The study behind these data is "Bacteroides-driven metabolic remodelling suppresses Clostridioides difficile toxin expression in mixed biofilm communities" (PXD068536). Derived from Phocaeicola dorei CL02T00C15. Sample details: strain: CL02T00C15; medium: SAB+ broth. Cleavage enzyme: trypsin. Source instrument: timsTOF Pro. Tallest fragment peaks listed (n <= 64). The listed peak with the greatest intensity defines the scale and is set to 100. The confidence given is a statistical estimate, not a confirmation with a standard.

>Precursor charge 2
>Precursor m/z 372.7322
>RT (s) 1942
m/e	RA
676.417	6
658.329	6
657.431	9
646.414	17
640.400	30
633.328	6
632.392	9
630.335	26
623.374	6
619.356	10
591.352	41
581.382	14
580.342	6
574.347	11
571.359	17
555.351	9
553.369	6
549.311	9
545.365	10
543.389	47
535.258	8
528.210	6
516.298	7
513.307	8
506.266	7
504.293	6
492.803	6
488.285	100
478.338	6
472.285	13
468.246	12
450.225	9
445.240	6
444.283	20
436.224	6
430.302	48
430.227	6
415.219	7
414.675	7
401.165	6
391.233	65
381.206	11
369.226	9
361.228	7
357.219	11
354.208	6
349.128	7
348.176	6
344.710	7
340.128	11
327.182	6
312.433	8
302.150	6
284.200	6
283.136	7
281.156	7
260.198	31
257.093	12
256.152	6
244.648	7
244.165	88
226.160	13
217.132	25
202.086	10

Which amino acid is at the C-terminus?
Residue: lysine (K).

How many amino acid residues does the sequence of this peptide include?
7 residues long.

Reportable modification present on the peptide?
No reportable modification.

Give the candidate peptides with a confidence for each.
{"SNIGLLK": "fairly confident, 90%"}

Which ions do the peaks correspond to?
m/z 260.198: y2
m/z 430.302: y4
m/z 543.389: y5
m/z 657.431: y6
m/z 202.086: b2
m/z 640.400: y6-NH3
m/z 468.246: b5-NH3
m/z 580.342: b6-H2O
m/z 284.200: internal IGL

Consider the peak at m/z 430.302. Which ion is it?
Ion: y4. m/z: 430.302. Corresponds to the last 4 residues (GLLK), charge 1+.

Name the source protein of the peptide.
Riboflavin synthase (CE91St7_31670, A0A076J343), residues 69 to 75; number of other genes with the same peptide: 1.